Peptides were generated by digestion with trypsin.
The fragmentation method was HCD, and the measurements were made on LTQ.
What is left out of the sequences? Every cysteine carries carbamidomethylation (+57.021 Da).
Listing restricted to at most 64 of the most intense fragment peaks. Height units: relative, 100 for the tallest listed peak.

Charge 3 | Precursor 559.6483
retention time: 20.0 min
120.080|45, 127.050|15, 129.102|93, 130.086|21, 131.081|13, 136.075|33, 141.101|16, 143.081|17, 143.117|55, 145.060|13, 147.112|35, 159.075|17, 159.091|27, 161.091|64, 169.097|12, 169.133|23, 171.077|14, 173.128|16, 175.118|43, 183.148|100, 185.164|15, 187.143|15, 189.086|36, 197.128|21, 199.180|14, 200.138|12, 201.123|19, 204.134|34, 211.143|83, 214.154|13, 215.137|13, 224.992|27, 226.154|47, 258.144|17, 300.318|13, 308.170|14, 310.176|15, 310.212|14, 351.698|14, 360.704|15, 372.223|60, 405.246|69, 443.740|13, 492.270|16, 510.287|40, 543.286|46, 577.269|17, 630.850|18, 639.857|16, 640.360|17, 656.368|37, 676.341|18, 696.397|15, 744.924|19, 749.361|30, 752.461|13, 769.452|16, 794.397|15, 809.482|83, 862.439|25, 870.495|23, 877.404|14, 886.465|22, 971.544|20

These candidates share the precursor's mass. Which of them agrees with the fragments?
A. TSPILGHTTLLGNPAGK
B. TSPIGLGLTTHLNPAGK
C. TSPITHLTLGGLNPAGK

Answer: A
Matches among the b and y ions: 12 for A, 7 for B and 8 for C.

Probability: 99%
Peak assignments: y1 (147.112), y2 (204.134), y4 (372.223), y6 (543.286), y7 (656.368), y8 (769.452), y9 (870.495), y10 (971.544), y13 2+ (639.857), y14 2+ (696.397), y15 2+ (744.924), b2 (189.086), y1-H2O (129.102), y1-NH3 (130.086), y13-H2O 2+ (630.850), b2-H2O (171.077), a2 (161.091), a3 (258.144), int. LGH (308.170), y13 2+ iso1 (640.360)